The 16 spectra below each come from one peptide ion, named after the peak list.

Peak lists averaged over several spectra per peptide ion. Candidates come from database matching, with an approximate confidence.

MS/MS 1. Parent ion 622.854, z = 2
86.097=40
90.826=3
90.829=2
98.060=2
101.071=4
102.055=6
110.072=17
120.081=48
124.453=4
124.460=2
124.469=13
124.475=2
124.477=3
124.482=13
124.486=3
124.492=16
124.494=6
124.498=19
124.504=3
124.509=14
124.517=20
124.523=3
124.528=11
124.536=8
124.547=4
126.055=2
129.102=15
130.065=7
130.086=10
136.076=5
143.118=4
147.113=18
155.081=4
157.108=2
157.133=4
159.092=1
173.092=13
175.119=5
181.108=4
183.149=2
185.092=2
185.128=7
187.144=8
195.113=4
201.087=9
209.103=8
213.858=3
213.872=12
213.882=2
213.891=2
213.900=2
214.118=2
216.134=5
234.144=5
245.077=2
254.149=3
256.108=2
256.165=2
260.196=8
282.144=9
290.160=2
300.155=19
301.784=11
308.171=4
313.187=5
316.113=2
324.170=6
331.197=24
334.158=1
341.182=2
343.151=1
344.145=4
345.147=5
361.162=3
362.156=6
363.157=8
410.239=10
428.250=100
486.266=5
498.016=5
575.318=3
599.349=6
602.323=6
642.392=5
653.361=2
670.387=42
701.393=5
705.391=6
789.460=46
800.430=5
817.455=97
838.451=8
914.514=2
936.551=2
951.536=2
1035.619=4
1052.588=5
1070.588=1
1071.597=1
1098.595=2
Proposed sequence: RISELAFPPSK (almost certain)
Species: Escherichia coli
Fragment ions: 428.25 is y4; 817.46 is b7; 120.08 is imm. F; 789.46 is a7; 670.39 is b6; 86.10 is imm. L/I; 331.20 is y3; 147.11 is y1; 129.10 is y1-H2O; 410.24 is y4-H2O; 130.09 is y1-NH3; 282.14 is internal PPS; 185.13 is internal LA; 599.35 is b5; 102.06 is imm. E; 642.39 is a6; 234.14 is y2; 216.13 is y2-H2O; 800.43 is b7-NH3; 486.27 is b4; 313.19 is y3-H2O; 195.11 is internal PP; 157.13 is internal LA-CO; 575.32 is y5; 1098.60 is b10; 914.51 is b8; 653.36 is b6-NH3; 185.09 is internal PS; 1071.60 is y10-H2O 13C; 1070.59 is y10-H2O

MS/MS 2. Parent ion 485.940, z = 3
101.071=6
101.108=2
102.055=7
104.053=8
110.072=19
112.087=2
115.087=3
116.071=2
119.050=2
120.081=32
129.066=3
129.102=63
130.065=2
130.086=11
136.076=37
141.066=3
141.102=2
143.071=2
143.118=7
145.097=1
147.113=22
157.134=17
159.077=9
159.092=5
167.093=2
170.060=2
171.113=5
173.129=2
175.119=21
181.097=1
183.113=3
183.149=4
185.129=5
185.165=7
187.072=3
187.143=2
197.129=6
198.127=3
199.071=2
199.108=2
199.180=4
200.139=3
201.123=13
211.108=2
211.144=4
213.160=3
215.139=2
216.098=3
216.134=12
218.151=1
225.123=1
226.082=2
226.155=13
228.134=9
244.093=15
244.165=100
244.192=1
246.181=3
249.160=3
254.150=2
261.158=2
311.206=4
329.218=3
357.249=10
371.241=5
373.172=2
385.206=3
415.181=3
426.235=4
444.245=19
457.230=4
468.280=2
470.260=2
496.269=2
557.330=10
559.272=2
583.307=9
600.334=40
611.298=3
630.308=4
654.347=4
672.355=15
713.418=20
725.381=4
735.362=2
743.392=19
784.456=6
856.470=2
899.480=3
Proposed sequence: SKLDLN[+0.9840]ALNELPK (almost certain)
Species: Escherichia coli
Fragment ions: 244.17 is y2; 129.10 is y1-H2O; 600.33 is y5; 147.11 is y1; 713.42 is y6; 743.39 is b7; 444.25 is b4; 157.13 is internal AL-CO; 672.36 is b6; 244.09 is internal NE; 226.16 is y2-H2O; 216.13 is b2; 130.09 is y1-NH3; 357.25 is y3; 557.33 is b5; 228.13 is internal LN; 583.31 is y5-NH3; 159.08 is internal N[+0.9840]A-CO; 102.06 is imm. E; 784.46 is y7; 185.13 is internal AL; 183.15 is internal LP-CO; 654.35 is b6-H2O; 426.24 is b4-H2O; 211.14 is internal LP; 725.38 is b7-H2O; 311.21 is b3-H2O; 457.23 is internal LDLN[+0.9840]; 187.07 is internal N[+0.9840]A; 899.48 is y8; 216.10 is internal NE-CO; 415.18 is internal DLN[+0.9840]A; 329.22 is b3; 200.14 is internal LN-CO; 226.08 is internal NE-H2O; 470.26 is internal LNEL; 468.28 is y4-H2O; 101.11 is imm. K; 856.47 is b8; 199.11 is b2-NH3

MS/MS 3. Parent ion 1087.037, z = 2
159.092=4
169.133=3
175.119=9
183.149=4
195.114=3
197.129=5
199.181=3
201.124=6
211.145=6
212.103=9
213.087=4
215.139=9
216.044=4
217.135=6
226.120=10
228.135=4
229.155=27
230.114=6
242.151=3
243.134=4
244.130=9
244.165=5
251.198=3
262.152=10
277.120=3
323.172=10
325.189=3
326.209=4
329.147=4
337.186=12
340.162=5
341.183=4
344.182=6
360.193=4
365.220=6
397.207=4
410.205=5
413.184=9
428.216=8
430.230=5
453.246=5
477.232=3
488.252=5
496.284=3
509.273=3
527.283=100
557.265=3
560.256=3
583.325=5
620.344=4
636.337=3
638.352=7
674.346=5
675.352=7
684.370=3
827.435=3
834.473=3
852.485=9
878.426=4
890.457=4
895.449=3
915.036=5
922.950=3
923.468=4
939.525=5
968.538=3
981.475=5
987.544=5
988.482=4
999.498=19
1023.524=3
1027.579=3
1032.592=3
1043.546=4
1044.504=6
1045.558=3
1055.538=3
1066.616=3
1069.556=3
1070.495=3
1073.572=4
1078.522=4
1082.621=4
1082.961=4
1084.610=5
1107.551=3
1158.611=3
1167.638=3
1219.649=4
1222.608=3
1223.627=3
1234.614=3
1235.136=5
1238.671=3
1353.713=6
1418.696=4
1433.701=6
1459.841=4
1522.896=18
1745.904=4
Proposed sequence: SLFEEDVDADIAALTAHLDK (highly likely)
Fragment ions: 244.13 is y2-H2O; 1353.71 is y13; 201.12 is b2; 583.33 is y5; 939.53 is y9; 1043.55 is y19++; 1078.52 is prec-NH3++; 1167.64 is y11; 477.23 is b4; 684.37 is y6; 1238.67 is y12

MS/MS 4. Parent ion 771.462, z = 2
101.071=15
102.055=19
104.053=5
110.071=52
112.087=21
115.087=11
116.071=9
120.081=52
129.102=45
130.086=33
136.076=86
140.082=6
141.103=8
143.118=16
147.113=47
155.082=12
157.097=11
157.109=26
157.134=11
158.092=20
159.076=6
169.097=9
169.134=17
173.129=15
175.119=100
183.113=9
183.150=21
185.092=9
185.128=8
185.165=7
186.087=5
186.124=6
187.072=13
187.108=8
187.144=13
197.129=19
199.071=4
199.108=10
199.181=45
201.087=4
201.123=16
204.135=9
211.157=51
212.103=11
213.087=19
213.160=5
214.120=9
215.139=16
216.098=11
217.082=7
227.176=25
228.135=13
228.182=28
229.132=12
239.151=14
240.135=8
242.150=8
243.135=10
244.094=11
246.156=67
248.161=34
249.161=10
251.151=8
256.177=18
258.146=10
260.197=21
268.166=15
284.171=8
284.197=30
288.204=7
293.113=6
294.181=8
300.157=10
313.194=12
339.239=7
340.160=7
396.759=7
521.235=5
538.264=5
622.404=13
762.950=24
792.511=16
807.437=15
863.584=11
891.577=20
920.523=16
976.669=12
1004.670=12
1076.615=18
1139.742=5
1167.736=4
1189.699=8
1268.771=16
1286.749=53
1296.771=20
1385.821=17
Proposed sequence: RVPLGVIGVIYEAR (almost certain)
Species: Escherichia coli
Fragment ions: 175.12 is y1; 136.08 is imm. Y; 246.16 is y2; 1286.75 is y12; 228.18 is a2; 157.11 is y1-H2O; 762.95 is prec-NH3++; 112.09 is imm. R-NH3; 158.09 is y1-NH3; 891.58 is b9; 1296.77 is b12; 102.06 is imm. E; 256.18 is b2; 1076.62 is y10; 1385.82 is y13; 792.51 is b8; 920.52 is y8; 1268.77 is a12; 268.17 is internal PLG; 807.44 is y7; 239.15 is b2-NH3; 622.40 is b6; 1004.67 is b10; 229.13 is y2-NH3; 976.67 is a10; 863.58 is a9; 1189.70 is y11; 396.76 is b8++; 521.24 is y4-NH3; 538.26 is y4; 1139.74 is a11; 1167.74 is b11

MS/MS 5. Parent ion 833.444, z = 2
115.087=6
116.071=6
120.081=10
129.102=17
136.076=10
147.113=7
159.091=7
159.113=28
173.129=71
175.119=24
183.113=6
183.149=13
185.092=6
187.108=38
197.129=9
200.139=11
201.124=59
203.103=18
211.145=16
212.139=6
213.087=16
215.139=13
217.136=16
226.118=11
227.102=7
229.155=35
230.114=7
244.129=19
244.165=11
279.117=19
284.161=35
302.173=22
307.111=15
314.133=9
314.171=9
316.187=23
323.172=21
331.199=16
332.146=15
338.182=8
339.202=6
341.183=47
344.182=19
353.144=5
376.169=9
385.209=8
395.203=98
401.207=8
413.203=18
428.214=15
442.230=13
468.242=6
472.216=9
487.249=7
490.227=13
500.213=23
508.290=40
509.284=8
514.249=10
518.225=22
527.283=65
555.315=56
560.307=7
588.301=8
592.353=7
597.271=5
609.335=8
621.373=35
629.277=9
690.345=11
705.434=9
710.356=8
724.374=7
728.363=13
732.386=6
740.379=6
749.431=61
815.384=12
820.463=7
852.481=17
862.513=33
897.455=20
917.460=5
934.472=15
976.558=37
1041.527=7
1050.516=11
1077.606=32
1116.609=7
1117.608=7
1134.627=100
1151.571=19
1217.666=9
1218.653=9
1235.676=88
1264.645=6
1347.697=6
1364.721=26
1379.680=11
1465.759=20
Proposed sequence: SLTETGTNIQLIGYR (almost certain)
Fragment ions: 1134.63 is y10; 395.20 is y3; 1235.68 is y11; 173.13 is a2; 749.43 is y6; 201.12 is b2; 508.29 is y4; 976.56 is y8; 284.16 is b3-H2O; 621.37 is y5; 862.51 is y7; 1077.61 is y9; 1364.72 is y12; 175.12 is y1; 302.17 is b3; 1465.76 is y13; 344.18 is internal LTE; 413.20 is b4-H2O; 332.15 is internal TET; 215.14 is internal LT; 136.08 is imm. Y; 514.25 is b5-H2O; 1217.67 is y11-H2O; 314.13 is internal TET-H2O; 1218.65 is y11-NH3; 197.13 is internal LT-H2O; 609.34 is y11-H2O++; 338.18 is y2; 509.28 is y4 13C; 1117.61 is y10-NH3; 1116.61 is y10-H2O; 724.37 is y13-H2O++; 183.11 is b2-H2O; 1347.70 is y12-NH3; 917.46 is b9

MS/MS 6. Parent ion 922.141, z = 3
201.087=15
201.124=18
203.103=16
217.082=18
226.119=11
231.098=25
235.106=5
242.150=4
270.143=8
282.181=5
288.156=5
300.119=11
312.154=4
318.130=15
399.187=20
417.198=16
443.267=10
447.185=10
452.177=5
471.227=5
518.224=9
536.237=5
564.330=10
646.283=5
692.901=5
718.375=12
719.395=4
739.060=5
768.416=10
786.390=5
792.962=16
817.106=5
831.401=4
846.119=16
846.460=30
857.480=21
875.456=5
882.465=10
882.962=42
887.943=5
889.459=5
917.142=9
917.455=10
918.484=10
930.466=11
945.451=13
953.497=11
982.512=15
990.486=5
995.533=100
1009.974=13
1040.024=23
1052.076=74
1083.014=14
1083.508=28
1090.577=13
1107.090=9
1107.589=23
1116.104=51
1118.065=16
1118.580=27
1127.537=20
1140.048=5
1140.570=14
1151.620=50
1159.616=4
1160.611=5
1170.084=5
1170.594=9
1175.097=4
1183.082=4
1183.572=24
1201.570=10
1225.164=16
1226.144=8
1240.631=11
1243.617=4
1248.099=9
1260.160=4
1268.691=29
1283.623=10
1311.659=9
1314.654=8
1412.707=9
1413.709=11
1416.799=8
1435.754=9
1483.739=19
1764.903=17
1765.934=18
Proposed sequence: SISEIGVN[+0.9840]GAAPAIATAIHDAC[+57.0215]GIWLR (almost certain)
Species: Escherichia coli
Fragment ions: 882.96 is y16++; 1118.58 is y22++ 13C; 1040.02 is y20++; 1127.54 is y9; 399.19 is b4-H2O; 1483.74 is y13; 1765.93 is y16 13C; 201.12 is b2; 1764.90 is y16; 1118.07 is y22++; 417.20 is b4; 982.51 is y19++; 1413.71 is y12 13C; 1240.63 is y10; 918.48 is y17++; 1412.71 is y12; 1311.66 is y11; 1435.75 is b16-H2O; 270.14 is b3-H2O; 990.49 is y8; 875.46 is y7; 288.16 is b3; 282.18 is internal PAI

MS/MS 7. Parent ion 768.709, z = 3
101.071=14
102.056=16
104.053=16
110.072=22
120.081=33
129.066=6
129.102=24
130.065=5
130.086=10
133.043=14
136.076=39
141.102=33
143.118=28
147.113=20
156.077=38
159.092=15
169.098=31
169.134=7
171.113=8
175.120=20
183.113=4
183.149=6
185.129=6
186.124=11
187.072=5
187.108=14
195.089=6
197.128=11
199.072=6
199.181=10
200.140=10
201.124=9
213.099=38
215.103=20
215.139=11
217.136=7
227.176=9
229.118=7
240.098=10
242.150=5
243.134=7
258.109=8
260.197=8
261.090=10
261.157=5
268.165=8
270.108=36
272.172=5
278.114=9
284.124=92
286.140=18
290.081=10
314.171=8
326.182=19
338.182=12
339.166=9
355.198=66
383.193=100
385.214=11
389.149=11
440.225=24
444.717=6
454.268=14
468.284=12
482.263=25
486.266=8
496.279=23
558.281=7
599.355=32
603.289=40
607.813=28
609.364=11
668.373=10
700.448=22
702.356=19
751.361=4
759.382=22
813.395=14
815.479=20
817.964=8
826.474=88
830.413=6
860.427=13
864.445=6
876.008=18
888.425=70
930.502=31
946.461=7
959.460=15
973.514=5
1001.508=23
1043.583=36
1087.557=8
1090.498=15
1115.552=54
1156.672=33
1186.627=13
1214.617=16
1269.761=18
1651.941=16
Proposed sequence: RLDTLC[+57.0215]ELNVMEQVYNLGH (almost certain)
Species: Escherichia coli
Fragment ions: 888.43 is b7; 1115.55 is b9; 603.29 is y5; 136.08 is imm. Y; 213.10 is y2; 156.08 is y1; 599.36 is b5; 607.81 is b10++; 440.23 is y4; 1001.51 is b8; 110.07 is imm. H; 759.38 is b6; 326.18 is y3; 702.36 is y6; 102.06 is imm. E; 1214.62 is b10; 104.05 is imm. M; 959.46 is y8; 1090.50 is y9; 133.04 is imm. C(cam); 813.40 is y7-NH3; 101.07 is imm. Q; 860.43 is a7; 1186.63 is a10; 389.15 is internal MEQ; 385.21 is b3; 486.27 is b4; 1087.56 is a9; 558.28 is b9++; 830.41 is y7; 444.72 is b7++; 195.09 is y2-H2O; 973.51 is a8

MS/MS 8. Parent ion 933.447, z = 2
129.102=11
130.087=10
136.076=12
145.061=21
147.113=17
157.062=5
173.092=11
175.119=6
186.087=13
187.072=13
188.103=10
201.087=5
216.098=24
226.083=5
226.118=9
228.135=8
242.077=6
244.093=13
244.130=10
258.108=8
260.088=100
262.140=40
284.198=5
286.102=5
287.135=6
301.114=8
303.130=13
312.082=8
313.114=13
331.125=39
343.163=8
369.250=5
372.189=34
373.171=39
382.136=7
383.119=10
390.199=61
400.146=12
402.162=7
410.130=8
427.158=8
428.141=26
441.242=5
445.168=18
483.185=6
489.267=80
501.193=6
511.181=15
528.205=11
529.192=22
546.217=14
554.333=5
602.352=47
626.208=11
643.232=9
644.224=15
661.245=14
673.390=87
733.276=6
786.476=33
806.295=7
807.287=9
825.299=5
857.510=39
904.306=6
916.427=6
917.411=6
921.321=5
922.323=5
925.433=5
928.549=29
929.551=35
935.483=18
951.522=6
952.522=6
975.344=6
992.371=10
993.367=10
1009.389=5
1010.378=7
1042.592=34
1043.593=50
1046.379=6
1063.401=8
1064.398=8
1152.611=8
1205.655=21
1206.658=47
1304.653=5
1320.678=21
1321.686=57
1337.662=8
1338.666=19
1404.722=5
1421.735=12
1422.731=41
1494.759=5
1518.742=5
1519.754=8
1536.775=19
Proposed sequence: SGN[+0.9840]ANTDYNAAIALVQDK (almost certain)
Species: Escherichia coli
Fragment ions: 260.09 is b3; 673.39 is y6; 489.27 is y4; 390.20 is y3; 602.35 is y5; 262.14 is y2; 857.51 is y8; 373.17 is y3-NH3; 331.13 is b4; 372.19 is y3-H2O; 1042.59 is y10; 786.48 is y7; 928.55 is y9; 428.14 is b5-NH3; 216.10 is internal NT; 529.19 is b6-NH3; 1320.68 is y12; 1205.66 is y11; 145.06 is b2; 445.17 is b5; 147.11 is y1; 546.22 is b6; 661.25 is b7; 187.07 is internal N[+0.9840]A; 186.09 is internal AN; 313.11 is b4-H2O; 244.09 is internal QD; 303.13 is a4; 136.08 is imm. Y; 1421.74 is y13; 528.21 is b6-H2O; 129.10 is y1-H2O; 244.13 is y2-H2O; 188.10 is internal NT-CO; 130.09 is y1-NH3; 807.29 is b8-NH3; 643.23 is b7-H2O; 1064.40 is b11-NH3 13C; 427.16 is b5-H2O; 1519.75 is y14-NH3 13C; 343.16 is internal VQD; 1063.40 is b11-NH3; 301.11 is internal N[+0.9840]AN; 228.14 is internal VQ; 402.16 is internal N[+0.9840]ANT; 806.30 is b8-H2O; 287.14 is internal ANT; 242.08 is b3-H2O; 1009.39 is b10; 284.20 is internal ALV; 1518.74 is y14-NH3; 922.32 is b9-NH3 13C; 369.25 is internal AIAL; 921.32 is b9-NH3

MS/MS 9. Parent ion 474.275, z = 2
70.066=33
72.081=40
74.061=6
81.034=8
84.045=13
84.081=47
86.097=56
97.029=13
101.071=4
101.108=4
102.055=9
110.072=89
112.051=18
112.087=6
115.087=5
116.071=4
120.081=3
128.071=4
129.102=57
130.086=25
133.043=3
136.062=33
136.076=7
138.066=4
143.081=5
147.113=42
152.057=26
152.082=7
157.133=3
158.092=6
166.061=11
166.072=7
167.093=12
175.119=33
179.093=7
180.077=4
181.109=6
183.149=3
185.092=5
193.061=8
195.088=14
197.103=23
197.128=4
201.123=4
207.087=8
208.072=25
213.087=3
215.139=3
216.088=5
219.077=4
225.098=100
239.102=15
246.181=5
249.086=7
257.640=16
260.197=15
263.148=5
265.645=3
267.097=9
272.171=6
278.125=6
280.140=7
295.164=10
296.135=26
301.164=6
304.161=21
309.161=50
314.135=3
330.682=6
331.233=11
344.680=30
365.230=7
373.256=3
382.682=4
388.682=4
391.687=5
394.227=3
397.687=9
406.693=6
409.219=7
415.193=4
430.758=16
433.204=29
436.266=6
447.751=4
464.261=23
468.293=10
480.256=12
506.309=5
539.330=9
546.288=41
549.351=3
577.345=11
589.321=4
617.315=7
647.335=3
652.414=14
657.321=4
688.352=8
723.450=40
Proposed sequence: SHALAHALK (almost certain)
Species: Escherichia coli
Fragment ions: 225.10 is b2; 110.07 is imm. H; 129.10 is y1-H2O; 86.10 is imm. L/I; 309.16 is b6++; 84.08 is imm. K-NH3; 147.11 is y1; 723.45 is y7; 344.68 is b7++; 296.14 is b3; 130.09 is y1-NH3; 197.10 is a2; 430.76 is y8++; 260.20 is y2; 652.41 is y6; 480.26 is b5; 331.23 is y3; 468.29 is y4; 539.33 is y5; 688.35 is b7; 207.09 is b2-H2O; 617.32 is b6; 409.22 is b4; 280.14 is internal AHA; 278.13 is b3-H2O; 589.32 is a6; 101.11 is imm. K

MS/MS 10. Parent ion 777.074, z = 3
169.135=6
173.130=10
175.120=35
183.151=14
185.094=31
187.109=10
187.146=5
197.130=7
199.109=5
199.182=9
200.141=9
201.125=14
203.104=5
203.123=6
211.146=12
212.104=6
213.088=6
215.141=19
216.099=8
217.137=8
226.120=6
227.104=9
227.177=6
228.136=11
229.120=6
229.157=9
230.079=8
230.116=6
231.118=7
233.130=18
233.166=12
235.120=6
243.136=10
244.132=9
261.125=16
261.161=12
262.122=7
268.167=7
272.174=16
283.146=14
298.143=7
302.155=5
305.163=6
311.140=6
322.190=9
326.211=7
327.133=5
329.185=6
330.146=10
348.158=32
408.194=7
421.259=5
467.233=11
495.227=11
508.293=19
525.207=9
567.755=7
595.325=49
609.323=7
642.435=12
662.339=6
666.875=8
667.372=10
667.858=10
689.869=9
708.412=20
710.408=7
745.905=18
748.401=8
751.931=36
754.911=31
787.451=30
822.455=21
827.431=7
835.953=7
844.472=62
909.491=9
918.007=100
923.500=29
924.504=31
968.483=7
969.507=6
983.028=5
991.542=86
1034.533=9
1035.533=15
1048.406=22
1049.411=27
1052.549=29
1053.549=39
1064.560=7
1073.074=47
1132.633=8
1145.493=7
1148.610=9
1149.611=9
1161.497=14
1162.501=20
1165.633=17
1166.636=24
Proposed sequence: SPYFFNAGLFNTGRDLALLGR (highly likely)
Species: Escherichia coli
Fragment ions: 918.01 is y17++; 991.54 is y18++; 844.47 is y16++; 1073.07 is y19++; 751.93 is y14++; 175.12 is y1; 348.16 is b3; 185.09 is b2; 787.45 is y15++; 642.44 is y6; 495.23 is b4; 467.23 is a4; 667.37 is y12++ 13C; 330.15 is b3-H2O; 909.49 is y17-NH3++; 666.88 is y12++; 1064.56 is y19-NH3++; 408.19 is internal PYF; 835.95 is y16-NH3++; 983.03 is y18-NH3++

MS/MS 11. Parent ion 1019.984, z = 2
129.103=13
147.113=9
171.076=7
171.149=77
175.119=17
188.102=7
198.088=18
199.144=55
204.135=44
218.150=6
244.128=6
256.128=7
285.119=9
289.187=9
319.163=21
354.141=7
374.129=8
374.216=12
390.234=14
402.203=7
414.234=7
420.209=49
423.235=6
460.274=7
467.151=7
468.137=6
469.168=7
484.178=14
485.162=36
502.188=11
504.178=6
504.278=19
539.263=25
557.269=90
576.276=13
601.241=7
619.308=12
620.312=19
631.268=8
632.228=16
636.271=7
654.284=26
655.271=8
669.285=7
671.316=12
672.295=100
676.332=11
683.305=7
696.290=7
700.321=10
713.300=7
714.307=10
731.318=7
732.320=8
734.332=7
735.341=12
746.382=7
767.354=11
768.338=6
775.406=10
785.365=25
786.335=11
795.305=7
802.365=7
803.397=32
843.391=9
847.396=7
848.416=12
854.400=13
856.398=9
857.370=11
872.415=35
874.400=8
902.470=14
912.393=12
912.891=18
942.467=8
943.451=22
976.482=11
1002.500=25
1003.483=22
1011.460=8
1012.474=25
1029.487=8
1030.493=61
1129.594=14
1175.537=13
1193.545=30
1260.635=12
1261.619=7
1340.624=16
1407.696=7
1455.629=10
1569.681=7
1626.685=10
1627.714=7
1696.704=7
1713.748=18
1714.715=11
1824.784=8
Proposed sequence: SQSASGNFMVQVGAVSDQAR (almost certain)
Species: Escherichia coli
Fragment ions: 803.40 is y8; 198.09 is b2-H2O; 175.12 is y1; 1129.59 is y11; 902.47 is y9; 576.28 is y5; 1260.64 is y12; 374.22 is y3; 976.48 is y19++; 285.12 is b3-H2O; 1011.46 is prec-NH3++; 188.10 is a2; 746.38 is y7; 1261.62 is y12 13C; 1407.70 is y13

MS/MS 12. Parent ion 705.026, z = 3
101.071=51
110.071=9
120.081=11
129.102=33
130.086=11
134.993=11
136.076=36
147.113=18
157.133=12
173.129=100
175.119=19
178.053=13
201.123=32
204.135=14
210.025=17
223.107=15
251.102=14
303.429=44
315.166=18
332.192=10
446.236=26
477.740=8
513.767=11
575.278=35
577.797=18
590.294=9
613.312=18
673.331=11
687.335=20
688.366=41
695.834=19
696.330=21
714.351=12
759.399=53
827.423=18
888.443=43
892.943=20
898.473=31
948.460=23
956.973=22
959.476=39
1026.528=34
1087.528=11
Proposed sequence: SLQNDRLAQQAEALENQGK (almost certain)
Species: Escherichia coli
Fragment ions: 173.13 is a2; 759.40 is y7; 101.07 is imm. Q; 888.44 is y8; 688.37 is y6; 959.48 is y9; 575.28 is y5; 1026.53 is b9; 129.10 is y1-H2O; 201.12 is b2; 898.47 is b8; 446.24 is y4; 948.46 is y17-NH3++; 956.97 is y17++; 696.33 is b6-H2O; 892.94 is y16++; 613.31 is b11++; 147.11 is y1; 577.80 is b10++; 315.17 is y3-NH3; 827.42 is b7; 204.14 is y2; 714.35 is b6; 1087.53 is y10; 130.09 is y1-NH3; 513.77 is b9++; 332.19 is y3

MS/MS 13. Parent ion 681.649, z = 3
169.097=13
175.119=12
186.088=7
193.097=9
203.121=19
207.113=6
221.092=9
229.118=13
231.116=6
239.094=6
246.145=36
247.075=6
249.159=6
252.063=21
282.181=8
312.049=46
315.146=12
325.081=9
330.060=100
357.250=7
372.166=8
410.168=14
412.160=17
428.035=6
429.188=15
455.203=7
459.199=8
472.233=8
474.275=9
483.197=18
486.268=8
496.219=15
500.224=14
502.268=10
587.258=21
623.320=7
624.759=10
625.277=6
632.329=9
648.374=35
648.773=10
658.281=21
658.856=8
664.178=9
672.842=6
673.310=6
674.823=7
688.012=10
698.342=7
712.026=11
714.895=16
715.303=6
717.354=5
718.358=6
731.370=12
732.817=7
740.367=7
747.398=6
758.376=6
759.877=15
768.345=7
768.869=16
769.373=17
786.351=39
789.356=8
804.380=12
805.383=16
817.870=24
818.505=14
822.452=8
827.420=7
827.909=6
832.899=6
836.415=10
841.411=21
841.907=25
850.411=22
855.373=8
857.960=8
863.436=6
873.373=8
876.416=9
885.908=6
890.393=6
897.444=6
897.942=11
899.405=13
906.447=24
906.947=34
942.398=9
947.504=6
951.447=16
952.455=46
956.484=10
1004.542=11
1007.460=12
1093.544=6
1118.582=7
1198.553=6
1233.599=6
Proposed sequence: SFSHQAGASS[+79.9663]KQPALGYLN (highly likely) or SFSHQAGAS[+79.9663]SKQPALGYLN (less likely)
Species: Escherichia coli
Fragment ions, assuming the first: 786.35 is b8; 246.15 is y2; 906.95 is b18-H3PO4++; 817.87 is b16++; 850.41 is b17-H3PO4++; 587.26 is b5; 658.28 is b6; 769.37 is b16-H3PO4++ 13C; 768.87 is b16-H3PO4++; 500.22 is internal FSHQ; 899.41 is b17++; 229.12 is y2-NH3; 648.77 is b12++; 502.27 is internal PALGY; 221.09 is b4-H2O++; 942.40 is b10-H3PO4; 789.36 is b15++; 372.17 is internal FSH; 873.37 is b9; 459.20 is b4; 855.37 is b9-H2O; 282.18 is internal PAL; 740.37 is b15-H3PO4++; 732.82 is b14++; 768.35 is b8-H2O; 890.39 is b17-H2O++; 1198.55 is b12-H3PO4; 747.40 is y7; 715.30 is b7; 207.11 is a2

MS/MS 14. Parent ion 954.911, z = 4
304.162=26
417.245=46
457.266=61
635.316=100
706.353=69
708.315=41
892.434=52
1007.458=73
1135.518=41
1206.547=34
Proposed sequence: RMFSGEYDSADC[+57.0215]YLDIQAGSGGTEAQDWASMLER (highly likely)
Species: Escherichia coli
Fragment ions: 635.32 is y5; 1007.46 is y8; 706.35 is y6; 892.43 is y7; 417.25 is y3; 708.32 is b6; 1135.52 is y9; 1206.55 is y10; 304.16 is y2

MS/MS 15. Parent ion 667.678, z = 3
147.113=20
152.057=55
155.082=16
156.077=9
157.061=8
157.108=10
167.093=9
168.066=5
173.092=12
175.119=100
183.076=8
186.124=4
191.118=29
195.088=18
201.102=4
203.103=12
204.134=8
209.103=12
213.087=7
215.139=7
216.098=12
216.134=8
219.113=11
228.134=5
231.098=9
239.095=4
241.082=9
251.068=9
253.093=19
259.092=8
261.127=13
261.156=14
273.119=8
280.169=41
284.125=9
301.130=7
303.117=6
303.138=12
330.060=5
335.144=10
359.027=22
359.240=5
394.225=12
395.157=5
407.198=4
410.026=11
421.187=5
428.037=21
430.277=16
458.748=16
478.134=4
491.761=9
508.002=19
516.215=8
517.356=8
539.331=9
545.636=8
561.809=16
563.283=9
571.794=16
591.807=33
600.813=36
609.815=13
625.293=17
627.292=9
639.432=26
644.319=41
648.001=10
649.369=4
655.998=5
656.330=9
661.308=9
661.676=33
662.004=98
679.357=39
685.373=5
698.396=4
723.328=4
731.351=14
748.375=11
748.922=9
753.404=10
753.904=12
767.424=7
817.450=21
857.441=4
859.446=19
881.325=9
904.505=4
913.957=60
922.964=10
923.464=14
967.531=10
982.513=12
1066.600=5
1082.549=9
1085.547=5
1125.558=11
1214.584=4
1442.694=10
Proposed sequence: RMQIDSKPEELDRLDR (almost certain)
Species: Escherichia coli
Fragment ions: 175.12 is y1; 662.00 is prec-NH3+++; 913.96 is b15++; 280.17 is y4++; 644.32 is b5; 679.36 is y11++; 661.68 is prec-H2O+++; 859.45 is b7; 458.75 is y7++; 571.79 is y9++; 923.46 is y15++ 13C; 731.35 is b6; 394.23 is y6++; 1125.56 is y9-NH3; 157.11 is y1-H2O; 1442.69 is b12; 922.96 is y15++; 627.29 is b5-NH3; 563.28 is y9-NH3++; 273.12 is y2-NH3; 1085.55 is b9; 857.44 is y14++; 1214.58 is b10

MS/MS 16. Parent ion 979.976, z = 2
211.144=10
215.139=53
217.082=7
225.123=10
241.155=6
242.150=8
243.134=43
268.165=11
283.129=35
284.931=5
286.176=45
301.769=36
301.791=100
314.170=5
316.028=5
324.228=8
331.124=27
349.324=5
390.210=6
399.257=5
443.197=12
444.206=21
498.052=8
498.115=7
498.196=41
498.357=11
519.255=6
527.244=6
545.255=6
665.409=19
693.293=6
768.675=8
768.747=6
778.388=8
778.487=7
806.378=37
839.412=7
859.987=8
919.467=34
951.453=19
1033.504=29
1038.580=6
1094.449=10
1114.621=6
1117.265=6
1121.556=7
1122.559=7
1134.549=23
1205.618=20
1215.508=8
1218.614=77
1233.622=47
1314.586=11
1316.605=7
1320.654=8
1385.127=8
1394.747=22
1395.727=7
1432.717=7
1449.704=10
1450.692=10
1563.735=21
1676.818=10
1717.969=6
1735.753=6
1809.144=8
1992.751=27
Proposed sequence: RGNDYSILNTVSENLTY (almost certain)
Species: Escherichia coli
Fragment ions: 1233.62 is b11; 806.38 is b7; 283.13 is y2; 919.47 is b8; 1033.50 is b9; 331.12 is internal SEN; 1134.55 is b10; 444.21 is internal SENL; 1563.74 is b14; 1205.62 is a11; 443.20 is b4; 1676.82 is b15; 1450.69 is b13 13C; 1449.70 is b13; 1320.65 is b12; 778.39 is a7; 693.29 is b6

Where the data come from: Sample species: Escherichia coli. These are HCD spectra.